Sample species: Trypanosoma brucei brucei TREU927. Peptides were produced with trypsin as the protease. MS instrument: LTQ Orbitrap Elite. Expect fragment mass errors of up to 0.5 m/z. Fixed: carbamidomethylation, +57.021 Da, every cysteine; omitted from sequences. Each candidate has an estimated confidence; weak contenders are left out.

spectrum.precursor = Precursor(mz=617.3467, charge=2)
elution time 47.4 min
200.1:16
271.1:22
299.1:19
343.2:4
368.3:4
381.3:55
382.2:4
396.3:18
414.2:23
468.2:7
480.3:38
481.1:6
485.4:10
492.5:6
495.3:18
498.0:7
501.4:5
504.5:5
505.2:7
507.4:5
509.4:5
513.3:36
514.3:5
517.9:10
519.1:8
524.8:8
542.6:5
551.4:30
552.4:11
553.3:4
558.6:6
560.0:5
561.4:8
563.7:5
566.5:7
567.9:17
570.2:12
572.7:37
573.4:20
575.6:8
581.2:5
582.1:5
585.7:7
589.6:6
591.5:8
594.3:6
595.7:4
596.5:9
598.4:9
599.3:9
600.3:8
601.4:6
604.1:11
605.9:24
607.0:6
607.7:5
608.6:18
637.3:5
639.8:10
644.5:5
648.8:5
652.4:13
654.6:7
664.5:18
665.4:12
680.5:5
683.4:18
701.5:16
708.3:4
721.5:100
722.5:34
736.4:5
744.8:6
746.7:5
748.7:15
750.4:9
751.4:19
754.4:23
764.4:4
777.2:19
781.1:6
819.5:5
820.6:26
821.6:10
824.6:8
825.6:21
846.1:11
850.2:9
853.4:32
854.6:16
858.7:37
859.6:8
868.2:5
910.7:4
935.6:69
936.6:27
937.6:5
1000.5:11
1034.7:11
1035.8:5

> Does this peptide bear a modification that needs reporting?
No, none to report.

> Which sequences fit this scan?
AGAVDVGLAVFSK (very high)

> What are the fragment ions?
b3+ at 200.1 | a4+ at 271.1 | b4+ at 299.1 | y3+ at 381.3 | y3+ isotope at 382.2 | b5-H2O+ at 396.3 | b5+ at 414.2 | y4+ at 480.3 | y4+ isotope at 481.1 | b6-H2O+ at 495.3 | b6+ at 513.3 | b6+ isotope at 514.3 | y10++ at 517.9 | y5+ at 551.4 | y5+ isotope at 552.4 | b7+ at 570.2 | parent-H2O++ at 608.6 | y6+ at 664.5 | b8+ at 683.4 | y7+ at 721.5 | y7+ isotope at 722.5 | b9-H2O+ at 736.4 | b9+ at 754.4 | y8+ at 820.6 | y8+ isotope at 821.6 | b10+ at 853.4 | b10+ isotope at 854.6 | y9+ at 935.6 | y9+ isotope at 936.6 | b11+ at 1000.5 | y10+ at 1034.7 | y10+ isotope at 1035.8

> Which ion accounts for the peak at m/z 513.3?
The annotation at m/z 513.3 is b6+, which stands for the first 6 residues (AGAVDV), charge 1+.

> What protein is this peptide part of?
Pentacotripeptide-repeat region of PRORP domain-containing protein (Tb03.26J7.930, Q580I7), residues 186 to 198.

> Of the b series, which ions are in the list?
b3, b4, b5, b6, b7, b8, b9, b10 and b11.